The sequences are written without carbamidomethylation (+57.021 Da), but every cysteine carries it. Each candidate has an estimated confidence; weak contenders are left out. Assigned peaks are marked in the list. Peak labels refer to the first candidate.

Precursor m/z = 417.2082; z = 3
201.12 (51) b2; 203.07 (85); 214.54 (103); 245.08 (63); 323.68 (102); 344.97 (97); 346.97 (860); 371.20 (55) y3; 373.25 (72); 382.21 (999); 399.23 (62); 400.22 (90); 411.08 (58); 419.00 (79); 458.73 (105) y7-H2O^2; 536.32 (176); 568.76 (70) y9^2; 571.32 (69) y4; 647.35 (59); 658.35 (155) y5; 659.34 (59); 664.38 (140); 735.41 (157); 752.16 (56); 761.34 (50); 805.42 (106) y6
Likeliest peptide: LSDEFSK(+72.02)SHK - 90%
Mods: lactylation on K7
Theoretical neutral mass: 1248.5986 Da
Matched intensity: 15%
Bond coverage: 6 of 9
From protein: ATP-dependent RNA helicase DDX50 (DDX50, Q9BQ39)
Species: Homo sapiens
Precursor neutral mass: 1248.603 Da
Order taken from the database: D3-E4, S8-K10

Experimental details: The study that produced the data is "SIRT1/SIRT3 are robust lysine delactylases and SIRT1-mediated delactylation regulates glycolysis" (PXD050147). The sample was sourced from Homo sapiens. Sample conditions: strain: HepG2; material: cells; health: hepatoblastoma; genotype: SIRT1 knockout; extract: lysine lactylation peptide enrichment (pan anti-Kla). The sample was digested using trypsin. These are HCD spectra acquired on Q Exactive HF.